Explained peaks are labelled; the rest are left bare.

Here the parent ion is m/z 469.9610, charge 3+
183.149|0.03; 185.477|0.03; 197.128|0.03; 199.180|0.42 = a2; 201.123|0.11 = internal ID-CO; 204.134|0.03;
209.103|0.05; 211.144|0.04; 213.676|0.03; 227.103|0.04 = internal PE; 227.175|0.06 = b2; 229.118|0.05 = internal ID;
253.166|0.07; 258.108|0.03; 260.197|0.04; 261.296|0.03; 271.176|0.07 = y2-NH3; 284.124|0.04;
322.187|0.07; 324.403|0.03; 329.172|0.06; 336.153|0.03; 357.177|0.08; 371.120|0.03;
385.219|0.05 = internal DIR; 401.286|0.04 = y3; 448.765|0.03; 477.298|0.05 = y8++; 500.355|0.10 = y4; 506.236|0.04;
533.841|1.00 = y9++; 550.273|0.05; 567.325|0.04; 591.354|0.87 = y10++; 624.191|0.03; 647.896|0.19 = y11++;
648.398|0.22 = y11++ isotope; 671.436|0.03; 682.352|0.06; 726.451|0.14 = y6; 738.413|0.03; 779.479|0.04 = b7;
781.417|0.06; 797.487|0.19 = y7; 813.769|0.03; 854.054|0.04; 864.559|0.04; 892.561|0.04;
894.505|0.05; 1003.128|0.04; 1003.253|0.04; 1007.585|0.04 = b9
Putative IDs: {"LIDIRAPEVILR": "99%"}
Modifications: none
Calculated monoisotopic mass: 1406.8609 Da
Share of listed intensity explained: 72%
Cleavages seen: 9 of 11
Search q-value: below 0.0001
Species: Chlorobaculum tepidum
Order not shown by the fragments: I10-R12

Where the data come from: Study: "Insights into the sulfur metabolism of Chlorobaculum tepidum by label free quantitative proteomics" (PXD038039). Biological source: Chlorobaculum tepidum TLS. Sample conditions: material: whole cell lysate; time: 40 hours post incubation. The digest was prepared with trypsin. Fragmented by HCD.